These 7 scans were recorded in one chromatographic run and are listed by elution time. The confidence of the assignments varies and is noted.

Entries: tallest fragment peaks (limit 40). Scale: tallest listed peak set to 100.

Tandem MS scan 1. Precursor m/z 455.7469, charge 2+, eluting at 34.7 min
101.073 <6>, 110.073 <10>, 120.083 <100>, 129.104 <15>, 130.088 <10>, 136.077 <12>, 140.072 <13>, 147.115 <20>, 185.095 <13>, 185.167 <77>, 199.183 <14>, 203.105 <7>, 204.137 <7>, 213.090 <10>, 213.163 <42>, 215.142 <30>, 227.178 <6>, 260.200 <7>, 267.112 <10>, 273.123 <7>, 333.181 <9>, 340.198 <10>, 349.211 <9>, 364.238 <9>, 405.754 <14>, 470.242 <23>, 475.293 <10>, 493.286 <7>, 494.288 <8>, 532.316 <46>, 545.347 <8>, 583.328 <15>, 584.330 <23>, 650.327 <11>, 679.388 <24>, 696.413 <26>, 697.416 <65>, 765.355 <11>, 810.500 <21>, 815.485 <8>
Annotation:
mz,ion
147.115,y1 +K
260.200,y2 +L
475.293,y4 +SQ
532.316,y5 +G
679.388,y6 +F
340.198,y6(2+)
129.104,y1-H2O
130.088,y1-NH3
213.090,b2-H2O
203.105,a2
273.123,int GSQ
101.073,Q immonium
120.083,F immonium
ID: ETFGSQLK via the M+1 peak 99%
Formula: C40H64N10O14

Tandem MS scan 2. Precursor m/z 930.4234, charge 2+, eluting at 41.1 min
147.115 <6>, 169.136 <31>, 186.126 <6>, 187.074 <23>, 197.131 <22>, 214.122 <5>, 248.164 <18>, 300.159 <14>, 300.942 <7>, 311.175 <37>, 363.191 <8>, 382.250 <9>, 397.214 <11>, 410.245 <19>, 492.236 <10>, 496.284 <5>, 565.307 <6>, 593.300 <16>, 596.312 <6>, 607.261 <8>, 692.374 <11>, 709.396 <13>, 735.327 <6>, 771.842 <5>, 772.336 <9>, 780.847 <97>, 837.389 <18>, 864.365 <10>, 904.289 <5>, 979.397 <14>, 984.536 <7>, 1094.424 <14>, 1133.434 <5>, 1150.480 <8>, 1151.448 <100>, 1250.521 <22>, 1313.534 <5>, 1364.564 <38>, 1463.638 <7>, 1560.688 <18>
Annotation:
mz,ion
147.115,y1 +K
248.164,y2 +T
363.191,y3 +D
492.236,y4 +E
607.261,y5 +D
735.327,y6 +Q
864.365,y7 +E
979.397,y8 +D
1094.424,y9 +N[Deamidated]
1151.448,y10 +G
1250.521,y11 +V
1364.564,y12 +N
1463.638,y13 +V
1560.688,y14 +P
780.847,y14(2+)
837.389,y15(2+) +L
187.074,b2 +GE
300.159,b3 +L
397.214,b4 +P
496.284,b5 +V
709.396,b7 +NV
1133.434,y10-H2O
771.842,y14-H2O(2+)
772.336,y14-NH3(2+)
593.300,b6-NH3
692.374,b7-NH3
169.136,int PV-CO
186.126,int VN-CO
197.131,int PV
214.122,int VN
311.175,int PVN
410.245,int PVNV
ID: GELPVNVGN[Deamidated]DEQDEDTK 99%
Formula: C75H118N20O35

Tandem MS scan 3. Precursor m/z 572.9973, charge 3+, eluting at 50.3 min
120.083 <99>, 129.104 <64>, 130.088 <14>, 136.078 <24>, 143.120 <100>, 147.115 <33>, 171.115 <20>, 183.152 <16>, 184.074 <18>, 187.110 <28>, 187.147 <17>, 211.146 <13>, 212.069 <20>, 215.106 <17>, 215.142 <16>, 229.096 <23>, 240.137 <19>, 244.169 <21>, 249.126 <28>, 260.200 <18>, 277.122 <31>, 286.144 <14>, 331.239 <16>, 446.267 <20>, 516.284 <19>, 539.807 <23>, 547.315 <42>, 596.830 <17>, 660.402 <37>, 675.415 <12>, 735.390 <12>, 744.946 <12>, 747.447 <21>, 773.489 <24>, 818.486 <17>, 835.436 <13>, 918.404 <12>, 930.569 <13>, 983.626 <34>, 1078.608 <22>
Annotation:
mz,ion
147.115,y1 +K
260.200,y2 +I
331.239,y3 +A
446.267,y4 +N[Deamidated]
547.315,y5 +T
660.402,y6 +L
773.489,y7 +L
983.626,y9 +PI
744.946,y13(2+)
229.096,b2 +NN
129.104,y1-H2O
130.088,y1-NH3
212.069,b2-NH3
120.083,F immonium
ID: NNTFEKPILLTN[Deamidated]AIK 99%
Formula: C78H129N19O24

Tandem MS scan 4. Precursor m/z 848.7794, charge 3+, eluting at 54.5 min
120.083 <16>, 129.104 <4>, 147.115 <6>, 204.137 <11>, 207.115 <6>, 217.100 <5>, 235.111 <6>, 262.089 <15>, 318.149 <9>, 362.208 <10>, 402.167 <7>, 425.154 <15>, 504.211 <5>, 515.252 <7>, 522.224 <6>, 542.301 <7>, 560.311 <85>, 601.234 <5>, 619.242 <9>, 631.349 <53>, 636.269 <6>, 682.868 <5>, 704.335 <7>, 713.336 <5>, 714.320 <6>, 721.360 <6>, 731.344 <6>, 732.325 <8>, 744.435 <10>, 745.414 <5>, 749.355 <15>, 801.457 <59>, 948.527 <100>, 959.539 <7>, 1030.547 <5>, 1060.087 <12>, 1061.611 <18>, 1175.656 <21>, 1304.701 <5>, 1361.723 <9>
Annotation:
mz,ion
147.115,y1 +K
745.414,y7
1030.547,y10 +GEV
1060.087,y20(2+)
262.089,b2 +M[Oxidation]N
425.154,b3 +Y
129.104,y1-H2O
ID: M[Oxidation]NYPINTAQHLTIGEVDAIDLAK via the M+1 peak 60%; or another sequence or form 40%

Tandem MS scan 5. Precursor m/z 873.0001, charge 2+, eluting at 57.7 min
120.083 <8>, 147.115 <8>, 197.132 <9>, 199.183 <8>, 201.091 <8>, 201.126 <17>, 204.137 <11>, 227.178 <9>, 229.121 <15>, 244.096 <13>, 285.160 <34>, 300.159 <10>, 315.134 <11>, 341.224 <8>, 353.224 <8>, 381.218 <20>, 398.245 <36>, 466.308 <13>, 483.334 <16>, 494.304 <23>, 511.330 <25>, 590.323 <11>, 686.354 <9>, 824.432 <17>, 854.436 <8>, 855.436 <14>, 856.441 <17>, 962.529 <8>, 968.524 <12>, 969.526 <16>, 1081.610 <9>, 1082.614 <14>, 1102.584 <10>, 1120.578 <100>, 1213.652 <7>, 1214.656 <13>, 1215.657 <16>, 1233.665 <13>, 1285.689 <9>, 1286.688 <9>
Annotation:
mz,ion
147.115,y1 +K
204.137,y2 +G
590.323,y6
824.432,y8 +YA
1120.578,y11 +PQA
1233.665,y12 +I
227.178,b2 +LL
341.224,b3 +N
398.245,b4 +G
511.330,b5 +L
1215.657,y12-H2O
381.218,b4-NH3
494.304,b5-NH3
199.183,a2
483.334,a5
201.126,int DI-CO
229.121,int DI
244.096,int AGD
285.160,int LNG
ID: LLNGLIPQAYAGDITGK via the M+1 peak 99%
Formula: C79H130N20O24

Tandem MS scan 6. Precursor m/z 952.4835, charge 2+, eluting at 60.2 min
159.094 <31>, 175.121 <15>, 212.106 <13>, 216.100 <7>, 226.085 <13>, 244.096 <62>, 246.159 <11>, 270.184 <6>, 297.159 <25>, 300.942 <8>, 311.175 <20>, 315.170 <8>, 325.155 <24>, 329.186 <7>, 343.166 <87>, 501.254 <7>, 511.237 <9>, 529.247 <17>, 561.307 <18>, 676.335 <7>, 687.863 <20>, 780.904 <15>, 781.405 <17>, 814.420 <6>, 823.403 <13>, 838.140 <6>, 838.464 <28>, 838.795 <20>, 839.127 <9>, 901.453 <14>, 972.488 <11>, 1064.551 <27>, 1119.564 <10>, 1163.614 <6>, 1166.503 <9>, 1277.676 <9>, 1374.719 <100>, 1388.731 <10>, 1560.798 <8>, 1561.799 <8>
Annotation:
mz,ion
175.121,y1 +R
561.307,y5
676.335,y6 +D
823.403,y7 +F
1064.551,y9 +IQ
1163.614,y10 +V
1277.676,y11 +N
1374.719,y12 +P
687.863,y12(2+)
1560.798,y13 +W
780.904,y13(2+)
244.096,b2 +EN
343.166,b3 +V
529.247,b4 +W
226.085,b2-H2O
325.155,b3-H2O
511.237,b4-H2O
216.100,a2
315.170,a3
501.254,a4
212.106,int PN
311.175,int PNV
159.094,W immonium
781.405,y13(2+)+i
1561.799,y13+i
ID: ENVWPNVIQFDSLADR via the M+1 peak 99%
Formula: C85H127N23O27

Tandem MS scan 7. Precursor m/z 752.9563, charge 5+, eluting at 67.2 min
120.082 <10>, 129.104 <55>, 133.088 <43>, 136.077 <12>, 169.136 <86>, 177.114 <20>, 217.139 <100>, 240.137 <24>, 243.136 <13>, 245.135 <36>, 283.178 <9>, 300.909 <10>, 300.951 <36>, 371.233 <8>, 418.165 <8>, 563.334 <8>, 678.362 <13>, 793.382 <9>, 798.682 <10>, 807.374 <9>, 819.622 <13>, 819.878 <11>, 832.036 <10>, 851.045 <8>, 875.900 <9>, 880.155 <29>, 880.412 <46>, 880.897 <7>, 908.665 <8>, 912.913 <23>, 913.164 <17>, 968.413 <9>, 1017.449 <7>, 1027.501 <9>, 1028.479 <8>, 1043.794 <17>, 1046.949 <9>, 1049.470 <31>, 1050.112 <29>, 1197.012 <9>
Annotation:
mz,ion
563.334,y4
678.362,y5 +D
793.382,y6 +D
880.412,y7 +S
1027.501,y8 +F
1197.012,y20(2+)
245.135,b2 +LM
217.139,a2
371.233,int IEK
120.082,F immonium
136.077,Y immonium
ID: LMIEKPFGTSYTTAEELQNDLENAFSDDQLFR with a calcium ion in place of two protons (+37.947 Da); the site is not settled 40%; or another sequence or form 60%

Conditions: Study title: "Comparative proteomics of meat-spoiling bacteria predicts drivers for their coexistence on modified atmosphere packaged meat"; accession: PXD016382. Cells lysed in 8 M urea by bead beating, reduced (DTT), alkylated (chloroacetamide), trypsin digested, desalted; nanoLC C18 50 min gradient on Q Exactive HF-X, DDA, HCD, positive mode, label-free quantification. Recorded for this sample: material: bacterial cells; medium: meat simulation medium; time: exponential growth phase. Proteolysis: trypsin. The peptide ions were fragmented by HCD; the mass spectrometer was Q Exactive HF-X.